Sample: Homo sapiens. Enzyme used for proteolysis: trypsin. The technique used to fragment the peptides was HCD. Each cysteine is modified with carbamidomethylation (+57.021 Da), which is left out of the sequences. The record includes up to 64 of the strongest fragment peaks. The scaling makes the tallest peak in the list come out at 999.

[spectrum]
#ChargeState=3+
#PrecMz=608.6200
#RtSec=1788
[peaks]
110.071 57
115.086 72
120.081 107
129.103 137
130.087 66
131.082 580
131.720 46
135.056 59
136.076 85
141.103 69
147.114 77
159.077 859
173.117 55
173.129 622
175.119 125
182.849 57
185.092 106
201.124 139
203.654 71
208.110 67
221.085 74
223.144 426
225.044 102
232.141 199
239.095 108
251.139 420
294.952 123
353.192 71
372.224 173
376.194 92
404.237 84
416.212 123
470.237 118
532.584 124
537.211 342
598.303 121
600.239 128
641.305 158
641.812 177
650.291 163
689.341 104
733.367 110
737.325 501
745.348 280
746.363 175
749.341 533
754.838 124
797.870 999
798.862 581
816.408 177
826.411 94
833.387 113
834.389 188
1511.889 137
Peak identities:
175.119,y1
537.211,y4
650.291,y5
737.325,y6
641.305,y10^2
749.341,y12^2
797.870,y13^2
833.387,y14^2
159.077,b2
131.082,a2
173.129,int SL-CO
201.124,int SL
470.237,int PTDR
136.076,imm Y
641.812,y10^2+i
Putative IDs:
1. SAAPTDRQPYSLCSN(+0.98)R (0.99)
Modified residues: deamidation on N15 | Formula: C74H118N24O28S | Theoretical neutral mass: 1822.8268 Da | Error: +6.2 ppm | Cleavages seen: 8 of 15 | Taxon: Homo sapiens | Observed mass: 1822.838 Da